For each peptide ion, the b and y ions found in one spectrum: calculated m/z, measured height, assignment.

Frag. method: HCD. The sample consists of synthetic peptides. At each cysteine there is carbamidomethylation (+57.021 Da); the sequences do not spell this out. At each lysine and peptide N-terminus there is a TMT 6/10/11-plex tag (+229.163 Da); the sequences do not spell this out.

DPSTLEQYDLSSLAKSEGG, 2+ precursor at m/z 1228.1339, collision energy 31
m/z 345.197 (I=100) b(1)
m/z 529.282 (I=6) b(3)
m/z 630.330 (I=12) b(4)
m/z 706.393 (I=19) y(5)
m/z 743.414 (I=19) b(5)
m/z 777.430 (I=19) y(6)
m/z 872.456 (I=25) b(6)
m/z 890.514 (I=6) y(7)
m/z 977.547 (I=12) y(8)
m/z 1000.515 (I=19) b(7)
m/z 1054.070 (I=31) b(15)(2+)
m/z 1056.039 (I=12) y(18)(2+)
m/z 1064.578 (I=19) y(9)
m/z 1097.586 (I=12) b(16)(2+)
m/z 1162.107 (I=25) b(17)(2+)
m/z 1163.578 (I=6) b(8)
m/z 1177.663 (I=31) y(10)
m/z 1190.618 (I=6) b(18)(2+)
m/z 1278.605 (I=25) b(9)
m/z 1292.690 (I=12) y(11)
m/z 1455.753 (I=6) y(12)
m/z 1583.811 (I=6) y(13)

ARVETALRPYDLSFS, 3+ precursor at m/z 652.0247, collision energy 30
m/z 106.050 (I=15) y(1)
m/z 229.158 (I=4) b(2)(2+)
m/z 253.118 (I=62) y(2)
m/z 301.207 (I=1) b(1)
m/z 340.150 (I=3) y(3)
m/z 343.213 (I=17) b(4)(2+)
m/z 393.737 (I=3) b(5)(2+)
m/z 429.256 (I=3) b(6)(2+)
m/z 485.798 (I=3) b(7)(2+)
m/z 563.848 (I=15) b(8)(2+)
m/z 693.906 (I=1) b(10)(2+)
m/z 751.420 (I=23) b(11)(2+)
m/z 807.962 (I=13) b(12)(2+)
m/z 828.377 (I=1) y(7)
m/z 851.478 (I=100) b(13)(2+)
m/z 925.012 (I=13) b(14)(2+)
m/z 1269.647 (I=1) y(11)

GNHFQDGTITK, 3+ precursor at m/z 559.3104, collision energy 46
m/z 269.650 (I=28) b(3)(2+)
m/z 287.192 (I=14) b(1)
m/z 343.185 (I=6) b(4)(2+)
m/z 376.276 (I=31) y(1)
m/z 401.235 (I=100) b(2)
m/z 407.214 (I=4) b(5)(2+)
m/z 464.727 (I=5) b(6)(2+)
m/z 477.323 (I=47) y(2)
m/z 538.294 (I=75) b(3)
m/z 590.407 (I=13) y(3)
m/z 685.362 (I=7) b(4)
m/z 691.455 (I=4) y(4)
m/z 748.477 (I=8) y(5)
m/z 813.421 (I=1) b(5)
m/z 863.504 (I=3) y(6)
m/z 928.447 (I=2) b(6)
m/z 991.562 (I=1) y(7)

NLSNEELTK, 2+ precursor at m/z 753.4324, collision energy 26
m/z 344.213 (I=84) b(1)
m/z 376.276 (I=62) y(1)
m/z 457.297 (I=100) b(2)
m/z 477.323 (I=63) y(2)
m/z 544.329 (I=16) b(3)
m/z 590.407 (I=71) y(3)
m/z 658.372 (I=29) b(4)
m/z 719.450 (I=75) y(4)
m/z 787.415 (I=33) b(5)
m/z 916.457 (I=91) b(6)
m/z 962.536 (I=33) y(6)
m/z 1049.568 (I=98) y(7)
m/z 1130.589 (I=24) b(8)
m/z 1162.652 (I=29) y(8)

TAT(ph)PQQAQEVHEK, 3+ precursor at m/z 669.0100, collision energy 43
m/z 321.692 (I=41) y(3)(2+)
m/z 331.218 (I=23) b(1)
m/z 371.226 (I=5) y(4)(2+)
m/z 376.276 (I=87) y(1)
m/z 402.255 (I=30) b(2)
m/z 499.777 (I=2) y(6)(2+)
m/z 505.318 (I=100) y(2)
m/z 535.296 (I=3) y(7)(2+)
m/z 583.269 (I=7) b(3)
m/z 642.377 (I=78) y(3)
m/z 741.446 (I=18) y(4)
m/z 808.380 (I=14) b(5)
m/z 870.488 (I=14) y(5)
m/z 936.439 (I=4) b(6)
m/z 998.547 (I=5) y(6)
m/z 1069.584 (I=6) y(7)

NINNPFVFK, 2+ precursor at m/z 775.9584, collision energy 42
m/z 344.213 (I=100) b(1)
m/z 376.276 (I=40) y(1)
m/z 457.297 (I=28) b(2)
m/z 523.344 (I=46) y(2)
m/z 571.340 (I=34) b(3)
m/z 622.413 (I=19) y(3)
m/z 685.383 (I=41) b(4)
m/z 769.481 (I=5) y(4)
m/z 782.436 (I=5) b(5)
m/z 866.534 (I=23) y(5)
m/z 929.504 (I=9) b(6)
m/z 980.577 (I=2) y(6)
m/z 1028.573 (I=3) b(7)
m/z 1094.620 (I=2) y(7)
m/z 1175.641 (I=1) b(8)